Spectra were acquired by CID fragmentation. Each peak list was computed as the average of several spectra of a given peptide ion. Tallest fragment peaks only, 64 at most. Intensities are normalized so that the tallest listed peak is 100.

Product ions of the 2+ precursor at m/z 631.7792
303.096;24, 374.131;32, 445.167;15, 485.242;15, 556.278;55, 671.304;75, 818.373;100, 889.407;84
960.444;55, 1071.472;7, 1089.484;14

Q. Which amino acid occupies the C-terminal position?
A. Arginine, R.

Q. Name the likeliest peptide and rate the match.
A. [Acetyl]-MEAAFDAYFR
Conf.: very high, 99%
Next best: none

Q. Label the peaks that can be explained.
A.
- 485.242: y3
- 556.278: y4
- 671.304: y5
- 818.373: y6
- 889.407: y7
- 960.444: y8
- 1089.484: y9
- 303.096: b2
- 374.131: b3
- 445.167: b4
- 1071.472: y9-H2O